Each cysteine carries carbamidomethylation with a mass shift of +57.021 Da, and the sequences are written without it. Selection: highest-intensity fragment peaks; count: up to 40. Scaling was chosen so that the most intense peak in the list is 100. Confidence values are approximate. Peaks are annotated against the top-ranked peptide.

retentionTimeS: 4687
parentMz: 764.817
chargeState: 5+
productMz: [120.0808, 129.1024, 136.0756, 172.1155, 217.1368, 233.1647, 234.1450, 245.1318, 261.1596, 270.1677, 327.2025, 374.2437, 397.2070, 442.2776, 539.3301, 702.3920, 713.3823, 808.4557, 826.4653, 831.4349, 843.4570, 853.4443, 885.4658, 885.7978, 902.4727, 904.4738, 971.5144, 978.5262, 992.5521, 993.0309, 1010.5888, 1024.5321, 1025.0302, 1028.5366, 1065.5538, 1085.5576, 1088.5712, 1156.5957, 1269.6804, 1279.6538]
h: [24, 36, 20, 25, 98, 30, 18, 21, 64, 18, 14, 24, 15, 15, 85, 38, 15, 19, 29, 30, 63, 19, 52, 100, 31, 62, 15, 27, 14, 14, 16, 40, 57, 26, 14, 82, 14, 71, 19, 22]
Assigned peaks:
129.1024 → y1-H2O
136.0756 → imm Y
234.1450 → y2
327.2025 → a3
397.2070 → y3
713.3823 → b7
808.4557 → b8-H2O
826.4653 → b8
885.4658 → y25 3+
885.7978 → y25 3+ isotope
904.4738 → y26 3+
978.5262 → y9
1010.5888 → b10
1065.5538 → y10
Leading candidate: EKPSIGTIIAVGPGPLDEEGNRKPLSVSPGNTVLYSK
Confidence: 0.90
Explained intensity: 31%
Bonds covered: 9 of 36
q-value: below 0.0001
Protein: 20 kDa chaperonin, chloroplastic (Cpn21, Q9M5A8)
Protein positions: 190-226
Protein's organism: Solanum lycopersicum
Order not shown by the fragments: E1-T7, I9-A10, P13-V27, P29-L34, S36-K37

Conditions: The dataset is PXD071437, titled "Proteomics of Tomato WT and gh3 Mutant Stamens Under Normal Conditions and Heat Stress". This one is from Solanum lycopersicum. The sample: strain: Micro-Tom; material: stamens from 10 mm floral buds. Protein digestion was performed with trypsin. Run on Q Exactive.